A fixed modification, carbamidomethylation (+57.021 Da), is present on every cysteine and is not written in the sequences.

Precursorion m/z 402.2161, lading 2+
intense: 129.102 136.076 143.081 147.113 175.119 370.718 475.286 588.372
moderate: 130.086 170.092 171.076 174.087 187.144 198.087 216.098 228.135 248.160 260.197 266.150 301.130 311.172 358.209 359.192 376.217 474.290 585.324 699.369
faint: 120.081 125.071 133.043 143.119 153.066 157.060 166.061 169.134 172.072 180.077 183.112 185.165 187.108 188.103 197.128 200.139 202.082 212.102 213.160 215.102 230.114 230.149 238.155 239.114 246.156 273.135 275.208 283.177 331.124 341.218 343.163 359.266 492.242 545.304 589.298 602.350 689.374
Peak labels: 147.113: y1, 260.197: y2, 359.266: y3, 474.290: y4, 602.350: y5, 202.082: b2, 129.102: y1-H2O, 130.086: y1-NH3, 585.324: y5-NH3, 174.087: a2
Assignment: NSQDVLK (0.99)
PTMs: none; Precursor error: -1.0 ppm; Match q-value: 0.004; Source protein: LIM and calponin homology domains-containing protein 1 (LIMCH1, Q9UPQ0); Observed mass: 802.418 Da

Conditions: This one is from Homo sapiens. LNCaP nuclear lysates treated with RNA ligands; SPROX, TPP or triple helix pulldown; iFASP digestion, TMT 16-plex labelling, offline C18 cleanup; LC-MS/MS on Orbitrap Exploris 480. Conditions of this sample: strain: LNCaP; material: nuclear lysate. Proteolysis was carried out with trypsin. Acquired on Orbitrap Exploris 480 with HCD.